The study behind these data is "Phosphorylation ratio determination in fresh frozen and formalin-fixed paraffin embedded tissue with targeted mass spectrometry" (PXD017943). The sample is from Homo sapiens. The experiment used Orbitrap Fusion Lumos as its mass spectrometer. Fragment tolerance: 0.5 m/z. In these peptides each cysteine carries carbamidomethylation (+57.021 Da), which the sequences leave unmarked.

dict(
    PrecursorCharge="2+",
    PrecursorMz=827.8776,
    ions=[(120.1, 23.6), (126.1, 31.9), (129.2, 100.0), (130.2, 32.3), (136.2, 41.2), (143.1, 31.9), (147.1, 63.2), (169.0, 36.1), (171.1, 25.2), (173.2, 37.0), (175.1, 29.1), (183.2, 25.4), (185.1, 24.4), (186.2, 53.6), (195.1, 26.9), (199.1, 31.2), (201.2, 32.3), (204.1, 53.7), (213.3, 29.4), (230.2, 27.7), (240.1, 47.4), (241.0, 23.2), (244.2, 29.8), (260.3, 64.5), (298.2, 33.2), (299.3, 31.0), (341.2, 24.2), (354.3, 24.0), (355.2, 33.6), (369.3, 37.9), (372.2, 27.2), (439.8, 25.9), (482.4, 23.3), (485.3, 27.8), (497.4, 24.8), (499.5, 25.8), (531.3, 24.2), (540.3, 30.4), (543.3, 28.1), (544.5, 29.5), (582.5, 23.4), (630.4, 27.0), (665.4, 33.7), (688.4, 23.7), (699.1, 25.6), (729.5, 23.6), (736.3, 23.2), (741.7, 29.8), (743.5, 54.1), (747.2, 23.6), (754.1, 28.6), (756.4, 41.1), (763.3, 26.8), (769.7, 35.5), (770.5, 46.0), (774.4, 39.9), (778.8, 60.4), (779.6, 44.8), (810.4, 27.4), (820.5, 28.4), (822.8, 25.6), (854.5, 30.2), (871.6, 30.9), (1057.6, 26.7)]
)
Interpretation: EKNQWQLS(+79.97)ADDLK
Conf.: 99%
Modifications: phosphorylation on S8
Calculated mass: 1653.7400 Da
Mass error: +0.4 ppm
Matched intensity: 32%
Cleavages seen: 5 of 12
Protein match: 2',3'-cyclic-nucleotide 3'-phosphodiesterase (CNP, P09543)
Organism: Homo sapiens
Measured neutral mass: 1653.741 Da
Residues the ladder does not order: K2-N3, Q4-W5, Q6-D11
Labelled peaks: 129.2 -> y1-H2O, 147.1 -> y1, 230.2 -> a2, 240.1 -> b2-H2O, 260.3 -> y2, 354.3 -> b3-H2O, 355.2 -> b3-NH3, 372.2 -> b3, 482.4 -> b4-H2O, 485.3 -> y8 2+, 543.3 -> y5-H2O, 630.4 -> y6-H3PO4, 743.5 -> y7-H3PO4, 763.3 -> y12 2+, 778.8 -> p-H3PO4 2+, 871.6 -> y8-H3PO4, 1057.6 -> y9-H3PO4